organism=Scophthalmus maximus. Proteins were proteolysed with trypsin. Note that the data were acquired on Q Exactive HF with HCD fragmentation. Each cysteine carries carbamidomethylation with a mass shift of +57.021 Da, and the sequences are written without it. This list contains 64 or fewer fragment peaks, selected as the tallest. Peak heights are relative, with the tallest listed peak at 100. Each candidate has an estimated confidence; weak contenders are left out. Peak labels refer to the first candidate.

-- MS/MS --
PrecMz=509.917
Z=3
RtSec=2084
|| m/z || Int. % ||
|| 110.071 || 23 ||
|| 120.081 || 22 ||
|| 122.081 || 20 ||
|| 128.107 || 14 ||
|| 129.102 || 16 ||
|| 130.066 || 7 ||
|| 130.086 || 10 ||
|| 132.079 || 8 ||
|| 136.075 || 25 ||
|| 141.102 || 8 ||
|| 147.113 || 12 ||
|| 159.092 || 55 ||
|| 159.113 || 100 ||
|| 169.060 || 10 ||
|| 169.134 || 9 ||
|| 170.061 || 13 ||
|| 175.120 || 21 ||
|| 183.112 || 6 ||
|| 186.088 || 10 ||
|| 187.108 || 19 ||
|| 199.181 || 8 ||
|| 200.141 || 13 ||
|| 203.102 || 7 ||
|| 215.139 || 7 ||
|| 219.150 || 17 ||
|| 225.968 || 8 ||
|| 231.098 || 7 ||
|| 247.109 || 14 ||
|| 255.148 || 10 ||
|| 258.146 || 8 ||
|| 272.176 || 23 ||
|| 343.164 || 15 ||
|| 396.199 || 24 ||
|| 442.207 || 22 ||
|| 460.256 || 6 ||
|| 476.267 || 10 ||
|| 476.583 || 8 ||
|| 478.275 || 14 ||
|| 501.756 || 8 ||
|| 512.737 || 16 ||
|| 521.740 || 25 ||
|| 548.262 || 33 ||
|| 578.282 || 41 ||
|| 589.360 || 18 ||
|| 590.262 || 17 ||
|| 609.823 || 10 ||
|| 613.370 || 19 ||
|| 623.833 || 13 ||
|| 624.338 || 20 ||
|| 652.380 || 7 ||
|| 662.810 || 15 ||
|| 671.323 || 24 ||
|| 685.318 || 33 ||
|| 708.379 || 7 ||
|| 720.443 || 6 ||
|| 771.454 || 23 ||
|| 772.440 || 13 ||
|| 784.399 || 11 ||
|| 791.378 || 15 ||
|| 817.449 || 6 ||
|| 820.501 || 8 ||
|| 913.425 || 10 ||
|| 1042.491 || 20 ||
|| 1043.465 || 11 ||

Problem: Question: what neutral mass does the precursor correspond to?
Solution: 1526.729 Da, calculated as (m/z − 1.00728) × 3.

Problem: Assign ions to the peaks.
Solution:
ion	m/z
y1 +R	175.120
y5	548.262
y6 +H	685.318
y6^2	343.164
y7 +V	784.399
y8 +E	913.425
y9 +E	1042.491
y9^2	521.740
y10^2 +L	578.282
y11^2 +W	671.323
b2 +SV	187.108
y9-H2O^2	512.737
y11-NH3^2	662.810
a2	159.113
internal AN	186.088
H immonium	110.071
W immonium	159.092

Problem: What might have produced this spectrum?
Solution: SVWLEEVHGMANR [0.99]

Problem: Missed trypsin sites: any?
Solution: None were missed.